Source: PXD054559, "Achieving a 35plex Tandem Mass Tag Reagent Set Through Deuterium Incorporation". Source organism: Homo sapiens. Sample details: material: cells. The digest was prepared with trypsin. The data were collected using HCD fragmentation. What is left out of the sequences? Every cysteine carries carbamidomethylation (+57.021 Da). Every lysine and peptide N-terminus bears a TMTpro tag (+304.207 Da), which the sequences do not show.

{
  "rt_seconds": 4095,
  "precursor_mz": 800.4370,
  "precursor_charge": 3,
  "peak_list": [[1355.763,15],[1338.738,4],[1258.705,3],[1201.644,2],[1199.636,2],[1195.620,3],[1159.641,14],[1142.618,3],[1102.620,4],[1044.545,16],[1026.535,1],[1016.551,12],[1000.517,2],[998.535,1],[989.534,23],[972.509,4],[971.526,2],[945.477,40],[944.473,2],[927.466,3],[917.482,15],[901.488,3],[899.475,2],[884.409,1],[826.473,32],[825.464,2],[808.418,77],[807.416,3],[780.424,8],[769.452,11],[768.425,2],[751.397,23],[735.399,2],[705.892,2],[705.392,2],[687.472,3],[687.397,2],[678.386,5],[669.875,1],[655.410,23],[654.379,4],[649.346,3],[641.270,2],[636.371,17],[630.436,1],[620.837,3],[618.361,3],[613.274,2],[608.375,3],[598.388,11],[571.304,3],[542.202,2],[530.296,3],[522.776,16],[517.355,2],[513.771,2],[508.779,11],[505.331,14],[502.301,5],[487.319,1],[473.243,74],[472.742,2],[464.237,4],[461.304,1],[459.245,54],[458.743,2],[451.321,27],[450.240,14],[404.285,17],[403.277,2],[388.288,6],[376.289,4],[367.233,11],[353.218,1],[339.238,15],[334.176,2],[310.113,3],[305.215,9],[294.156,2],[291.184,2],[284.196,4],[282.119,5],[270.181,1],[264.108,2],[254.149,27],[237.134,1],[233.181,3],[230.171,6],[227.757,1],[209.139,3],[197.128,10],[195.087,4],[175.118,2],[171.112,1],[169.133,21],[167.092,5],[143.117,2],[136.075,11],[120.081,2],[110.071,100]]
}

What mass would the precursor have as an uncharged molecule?
The value is 2398.289 Da, the product of (m/z − 1.00728) and 3.

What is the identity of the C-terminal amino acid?
Lysine, K.

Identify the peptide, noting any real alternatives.
VTMN[Deamidated]GHVPVGLYGNGFK
ID confidence: confident
Lower-ranked matches: none found

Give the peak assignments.
110.071 [immonium H], 120.081 [immonium F], 136.075 [immonium Y], 143.117 [int GL-CO], 167.092 [int GH-CO], 169.133 [int VP-CO], 171.112 [int GL], 195.087 [int GH], 197.128 [int VP], 209.139 [int HV-CO], 237.134 [int HV], 254.149 [int PVG], 270.181 [int VGL], 291.184 [y2-NH3++], 294.156 [int GHV], 305.215 [tag ion], 310.113 [int N[Deamidated]GH], 334.176 [int GLY], 353.218 [int VPVG], 367.233 [int PVGL], 376.289 [a1], 404.285 [b1], 451.321 [y1], 464.237 [b6-H2O++], 473.243 [b6++], 487.319 [b2-H2O], 505.331 [b2], 513.771 [b7-H2O++], 522.776 [b7++], 530.296 [int PVGLY], 571.304 [b8++], 598.388 [y2], 608.375 [a3], 618.361 [b3-H2O], 620.837 [b9++], 636.371 [b3], 649.346 [b10++], 655.410 [y3], 669.875 [y10-NH3++], 678.386 [y10++], 705.892 [b11++], 751.397 [b4], 769.452 [y4], 780.424 [a5], 807.416 [b13-NH3++], 808.418 [b5], 826.473 [y5], 917.482 [a6], 927.466 [b6-H2O], 945.477 [b6], 972.509 [y6-NH3], 989.534 [y6], 1016.551 [a7], 1026.535 [b7-H2O], 1044.545 [b7], 1102.620 [y7], 1142.618 [y8-NH3], 1159.641 [y8], 1258.705 [y9], 1338.738 [y10-NH3], 1355.763 [y10]

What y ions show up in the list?
y1, y2, y3, y4, y5, y6, y7, y8, y9 and y10.

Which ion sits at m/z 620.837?
Peak m/z 620.837 -> b9++: the first 9 residues (VTMNGHVPV), charge 2+.

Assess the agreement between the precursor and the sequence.
The deviation from the calculated m/z of 800.4394 is -3.0 ppm.

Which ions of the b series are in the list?
b1, b2, b3, b4, b5, b6, b7, b8, b9, b10 and b11.